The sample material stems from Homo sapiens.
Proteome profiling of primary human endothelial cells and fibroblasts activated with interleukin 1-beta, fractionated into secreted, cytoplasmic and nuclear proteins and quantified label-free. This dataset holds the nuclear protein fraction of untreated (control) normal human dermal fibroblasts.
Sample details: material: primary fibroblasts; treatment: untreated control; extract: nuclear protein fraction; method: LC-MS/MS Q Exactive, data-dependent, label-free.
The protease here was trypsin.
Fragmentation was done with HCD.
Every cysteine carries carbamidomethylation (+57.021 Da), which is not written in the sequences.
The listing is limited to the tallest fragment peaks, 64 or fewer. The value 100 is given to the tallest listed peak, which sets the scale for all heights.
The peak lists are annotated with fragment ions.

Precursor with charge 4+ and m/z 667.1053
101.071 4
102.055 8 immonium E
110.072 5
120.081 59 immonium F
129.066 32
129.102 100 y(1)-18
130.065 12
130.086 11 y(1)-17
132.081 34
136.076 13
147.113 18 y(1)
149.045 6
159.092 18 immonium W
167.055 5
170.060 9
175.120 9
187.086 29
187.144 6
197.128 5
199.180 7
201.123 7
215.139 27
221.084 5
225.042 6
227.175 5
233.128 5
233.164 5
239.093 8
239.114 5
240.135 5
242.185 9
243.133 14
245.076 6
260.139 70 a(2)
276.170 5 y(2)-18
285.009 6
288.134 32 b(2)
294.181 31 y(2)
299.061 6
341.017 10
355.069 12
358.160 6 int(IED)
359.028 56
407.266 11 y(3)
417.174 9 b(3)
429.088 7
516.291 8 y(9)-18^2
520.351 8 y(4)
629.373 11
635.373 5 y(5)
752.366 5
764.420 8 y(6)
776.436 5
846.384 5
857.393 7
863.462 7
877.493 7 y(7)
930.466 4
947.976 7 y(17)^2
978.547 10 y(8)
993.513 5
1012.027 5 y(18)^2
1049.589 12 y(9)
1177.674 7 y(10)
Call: TWEILKEDESGSLKATIEDILFK
Confidence: 99%
PTMs: none
Calculated monoisotopic mass: 2664.3898 Da
Bonds covered: 14 of 22
Measured neutral mass: 2664.392 Da
Order not fixed by the main ion series: T1-W2, E7-L13